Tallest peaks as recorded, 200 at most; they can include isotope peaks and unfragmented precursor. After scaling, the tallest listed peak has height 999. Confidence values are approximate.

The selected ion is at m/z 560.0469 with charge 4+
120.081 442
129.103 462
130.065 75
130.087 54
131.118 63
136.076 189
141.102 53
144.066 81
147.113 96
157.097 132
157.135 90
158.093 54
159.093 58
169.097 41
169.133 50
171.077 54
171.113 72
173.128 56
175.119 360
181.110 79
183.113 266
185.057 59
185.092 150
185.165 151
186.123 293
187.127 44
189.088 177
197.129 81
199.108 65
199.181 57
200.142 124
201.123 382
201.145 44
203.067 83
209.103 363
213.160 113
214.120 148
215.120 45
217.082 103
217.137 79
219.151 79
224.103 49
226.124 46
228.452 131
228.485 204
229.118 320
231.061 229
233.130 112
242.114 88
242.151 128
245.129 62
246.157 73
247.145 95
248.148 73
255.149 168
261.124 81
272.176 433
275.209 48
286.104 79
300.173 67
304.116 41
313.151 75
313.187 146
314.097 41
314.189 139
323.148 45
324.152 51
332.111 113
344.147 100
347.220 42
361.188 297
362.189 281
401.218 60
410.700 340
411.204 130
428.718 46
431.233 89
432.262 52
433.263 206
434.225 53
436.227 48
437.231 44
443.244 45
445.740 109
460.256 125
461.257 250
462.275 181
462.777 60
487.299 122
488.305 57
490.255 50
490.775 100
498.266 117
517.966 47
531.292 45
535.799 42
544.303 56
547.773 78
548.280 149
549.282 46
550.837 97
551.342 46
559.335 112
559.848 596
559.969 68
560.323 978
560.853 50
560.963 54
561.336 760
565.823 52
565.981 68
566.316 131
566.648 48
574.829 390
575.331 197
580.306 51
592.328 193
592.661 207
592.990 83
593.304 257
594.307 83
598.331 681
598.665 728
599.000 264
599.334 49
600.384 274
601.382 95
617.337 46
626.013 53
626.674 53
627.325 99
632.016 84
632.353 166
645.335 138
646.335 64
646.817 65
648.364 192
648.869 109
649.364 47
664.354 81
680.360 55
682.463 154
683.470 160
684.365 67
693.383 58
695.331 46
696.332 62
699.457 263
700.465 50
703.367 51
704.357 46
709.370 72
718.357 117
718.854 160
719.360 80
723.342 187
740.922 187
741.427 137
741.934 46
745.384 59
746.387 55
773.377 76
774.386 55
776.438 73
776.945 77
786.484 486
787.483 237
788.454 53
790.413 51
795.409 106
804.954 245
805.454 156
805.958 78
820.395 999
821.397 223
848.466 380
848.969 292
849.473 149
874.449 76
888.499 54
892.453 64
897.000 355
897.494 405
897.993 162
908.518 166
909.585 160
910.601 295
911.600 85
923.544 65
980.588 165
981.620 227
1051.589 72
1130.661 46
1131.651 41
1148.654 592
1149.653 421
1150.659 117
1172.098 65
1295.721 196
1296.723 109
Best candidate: LDDTPSGAGKFPAGHSVIQLAR (confident)
Modified residues: none; Theoretical neutral mass: 2236.1600 Da; Error: -0.7 ppm; Bonds covered: 17 of 21; Taxon: Homo sapiens; Observed mass: 2236.158 Da
Annotated peaks:
- immonium F, 120.081
- y1-NH3, 158.093
- y1, 175.119
- a2, 201.123
- int. PSG-H2O, 224.103
- b2, 229.118
- int. PSG, 242.114
- y2, 246.157
- int. PSGA, 313.151
- int. QLA, 313.187
- int. DDT-H2O, 314.097
- int. DDT, 332.111
- b3, 344.147
- y8(2+), 462.275
- y8(2+) isotope, 462.777
- y4, 487.299
- y4 isotope, 488.305
- int. PSGAGK, 498.266
- y15(3+), 517.966
- int. PAGHSV, 549.282
- y11-H2O(2+), 565.823
- y17(3+), 565.981
- y11-NH3(2+), 566.316
- y11(2+), 574.829
- y11(2+) isotope, 575.331
- y18(3+), 598.331
- y18(3+) isotope, 598.665
- y18(3+) 2nd isotope, 599.000
- y18(3+) 3rd isotope, 599.334
- y5, 600.384
- y5 isotope, 601.382
- y19(3+), 632.016
- y19(3+) isotope, 632.353
- y12(2+), 648.364
- y12(2+) isotope, 648.869
- y6, 699.457
- y6 isotope, 700.465
- y14(2+), 740.922
- y14(2+) isotope, 741.427
- y14(2+) 2nd isotope, 741.934
- y15(2+), 776.438
- y15(2+) isotope, 776.945
- y7, 786.484
- y7 isotope, 787.483
- y16(2+), 804.954
- y16(2+) isotope, 805.454
- y16(2+) 2nd isotope, 805.958
- y17(2+), 848.466
- y17(2+) isotope, 848.969
- y17(2+) 2nd isotope, 849.473
- y18(2+), 897.000
- y8, 923.544
- y10, 1051.589
- y11, 1148.654
- y11 isotope, 1149.653
- y11 2nd isotope, 1150.659
- y12, 1295.721
- y12 isotope, 1296.723

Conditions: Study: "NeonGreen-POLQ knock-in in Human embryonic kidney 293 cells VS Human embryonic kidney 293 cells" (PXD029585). Sampled organism(s): Homo sapiens. The protease used was trypsin. Fragmentation was carried out by HCD, with Orbitrap Exploris 480 as the instrument.